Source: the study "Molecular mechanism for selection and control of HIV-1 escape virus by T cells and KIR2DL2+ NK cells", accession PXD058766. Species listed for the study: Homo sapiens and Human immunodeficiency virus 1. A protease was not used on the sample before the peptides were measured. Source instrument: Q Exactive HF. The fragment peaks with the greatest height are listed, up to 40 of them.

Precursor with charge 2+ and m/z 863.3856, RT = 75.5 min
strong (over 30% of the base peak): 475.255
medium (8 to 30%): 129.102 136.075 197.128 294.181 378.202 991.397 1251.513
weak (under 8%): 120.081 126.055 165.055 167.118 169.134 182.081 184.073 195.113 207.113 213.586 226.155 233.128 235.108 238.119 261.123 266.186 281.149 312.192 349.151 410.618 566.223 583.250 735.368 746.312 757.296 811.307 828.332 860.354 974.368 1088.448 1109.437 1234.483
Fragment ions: 182.081 y1, 281.149 y2, 378.202 y3, 475.255 y4, 735.368 y6, 235.108 b2, 583.250 b5, 746.312 b6, 860.354 b7, 991.397 b8, 1088.448 b9, 1251.513 b10, 566.223 b5-NH3, 974.368 b8-NH3, 1234.483 b10-NH3, 207.113 a2, 167.118 internal PP-CO, 169.134 internal PV-CO, 195.113 internal PP, 197.128 internal PV, 233.128 internal PY-CO, 261.123 internal PY, 294.181 internal PPV, 349.151 internal YGQ, 136.075 immonium Y
Candidates:
1. YAYGQYNMPYPPVY - 99%
Modifications: none | Monoisotopic mass: 1724.7545 Da | Precursor error: +1.3 ppm | Intensity explained: 83% | Observed mass: 1724.757 Da